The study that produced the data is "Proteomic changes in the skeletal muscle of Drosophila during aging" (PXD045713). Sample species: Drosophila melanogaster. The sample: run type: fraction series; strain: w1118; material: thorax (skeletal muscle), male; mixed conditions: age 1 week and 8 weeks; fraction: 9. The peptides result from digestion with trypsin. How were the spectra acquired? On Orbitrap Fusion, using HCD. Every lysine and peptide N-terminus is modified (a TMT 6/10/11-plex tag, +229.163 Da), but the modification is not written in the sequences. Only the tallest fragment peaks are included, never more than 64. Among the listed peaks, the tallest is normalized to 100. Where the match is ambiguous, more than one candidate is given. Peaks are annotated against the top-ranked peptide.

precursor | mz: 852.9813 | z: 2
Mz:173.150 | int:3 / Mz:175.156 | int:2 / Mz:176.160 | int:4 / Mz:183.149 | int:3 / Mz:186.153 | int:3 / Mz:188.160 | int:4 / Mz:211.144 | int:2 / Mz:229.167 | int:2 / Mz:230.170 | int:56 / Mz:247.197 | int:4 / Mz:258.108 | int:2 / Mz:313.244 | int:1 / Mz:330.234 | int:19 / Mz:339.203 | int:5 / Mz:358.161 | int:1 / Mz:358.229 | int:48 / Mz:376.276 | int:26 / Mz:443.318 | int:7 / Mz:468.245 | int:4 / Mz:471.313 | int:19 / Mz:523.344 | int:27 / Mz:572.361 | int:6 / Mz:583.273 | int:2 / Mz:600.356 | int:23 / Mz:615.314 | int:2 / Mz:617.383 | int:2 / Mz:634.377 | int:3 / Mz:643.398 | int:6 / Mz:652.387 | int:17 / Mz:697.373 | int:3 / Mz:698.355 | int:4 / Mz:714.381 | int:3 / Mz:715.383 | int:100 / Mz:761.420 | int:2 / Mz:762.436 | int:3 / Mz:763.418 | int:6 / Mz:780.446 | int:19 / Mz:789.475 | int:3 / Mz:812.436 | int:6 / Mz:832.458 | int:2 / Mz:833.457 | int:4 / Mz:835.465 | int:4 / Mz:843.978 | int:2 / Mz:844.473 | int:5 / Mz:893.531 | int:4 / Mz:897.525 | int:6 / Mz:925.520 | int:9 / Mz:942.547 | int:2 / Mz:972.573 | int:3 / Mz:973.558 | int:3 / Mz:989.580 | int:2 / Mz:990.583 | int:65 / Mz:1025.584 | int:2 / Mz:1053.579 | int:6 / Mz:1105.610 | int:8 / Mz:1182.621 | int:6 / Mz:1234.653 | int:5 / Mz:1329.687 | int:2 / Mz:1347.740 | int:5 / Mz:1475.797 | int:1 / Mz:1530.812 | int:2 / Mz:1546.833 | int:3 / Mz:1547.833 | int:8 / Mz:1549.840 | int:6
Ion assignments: 376.276 [y1], 523.344 [y2], 652.387 [y3], 780.446 [y4], 893.531 [y5], 990.583 [y6], 1105.610 [y7], 1234.653 [y8], 1347.740 [y9], 358.229 [b1], 471.313 [b2], 600.356 [b3], 715.383 [b4], 812.436 [b5], 925.520 [b6], 1053.579 [b7], 1182.621 [b8], 1329.687 [b9], 634.377 [y3-18], 762.436 [y4-18], 763.418 [y4-17], 972.573 [y6-18], 973.558 [y6-17], 697.373 [b4-18], 698.355 [b4-17], 330.234 [a1], 443.318 [a2], 572.361 [a3], 897.525 [a6], 1025.584 [a7], 843.978 [p-18^2], 844.473 [p-17^2], 183.149 [PI-28 internal], 211.144 [PI internal], 258.108 [QE internal], 339.203 [PIQ internal], 358.161 [LED internal], 468.245 [PIQE internal], 615.314 [PIQEF internal], 230.170 [cleaved tag]
Best hit: QLEDPIQEFK (99%)
Mods: only the fixed ones; Formula: C72[13C]8H127N15[15N]2O23; Intensity explained: 88%; Bonds covered: 9 of 9; Species: Drosophila melanogaster; Precursor neutral mass: 1703.948 Da; Residues whose order the peaks leave open: none